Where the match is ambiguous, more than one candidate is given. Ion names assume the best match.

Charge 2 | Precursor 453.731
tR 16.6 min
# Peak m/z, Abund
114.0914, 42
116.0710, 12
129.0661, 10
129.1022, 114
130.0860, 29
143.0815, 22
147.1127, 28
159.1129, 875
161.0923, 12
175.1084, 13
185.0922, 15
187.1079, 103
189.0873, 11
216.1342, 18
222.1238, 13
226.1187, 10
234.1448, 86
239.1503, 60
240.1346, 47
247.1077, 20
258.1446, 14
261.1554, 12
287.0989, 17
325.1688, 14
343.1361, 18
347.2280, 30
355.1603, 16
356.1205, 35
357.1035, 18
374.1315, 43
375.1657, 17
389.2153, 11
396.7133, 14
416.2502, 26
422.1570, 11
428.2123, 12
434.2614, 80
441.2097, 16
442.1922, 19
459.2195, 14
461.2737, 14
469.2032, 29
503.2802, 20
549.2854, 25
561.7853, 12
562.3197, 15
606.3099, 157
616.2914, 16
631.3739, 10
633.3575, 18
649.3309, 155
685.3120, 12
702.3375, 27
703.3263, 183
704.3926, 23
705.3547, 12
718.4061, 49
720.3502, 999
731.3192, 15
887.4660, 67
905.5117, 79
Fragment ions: y1 +K = 147.1127 | y2 +S = 234.1448 | y3 +I = 347.2280 | y4 +S = 434.2614 | y5 +D = 549.2854 | y6 +G = 606.3099 | y7 +N = 720.3502 | b2 +SV = 187.1079 | y1-H2O = 129.1022 | y1-NH3 = 130.0860 | y2-H2O = 216.1342 | y4-H2O = 416.2502 | y7-H2O = 702.3375 | y7-NH3 = 703.3263 | a2 = 159.1129 | NGD internal = 287.0989 | NGDS internal = 374.1315
Proposed peptide: SVNGDSISK
Assignment confidence: very strong
Chemical formula: C36H63N11O16
Calculated mass: 905.4454 Da
Intensity explained: 73%
Backbone bonds with an ion: 7 of 8
From protein: Synaptojanin-1 (SYNJ1, O43426)
Observed mass: 905.447 Da

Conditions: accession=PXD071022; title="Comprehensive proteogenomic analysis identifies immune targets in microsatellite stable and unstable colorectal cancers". The sample is from Homo sapiens. Sample conditions: material: primary tumor tissue (colon); clinical group: gastrointestinal stromal tumor; extract: HLA class I peptides (W6/32 immunoprecipitation). Measurement was carried out with no protease digestion. The experiment used Orbitrap Ascend as its mass spectrometer.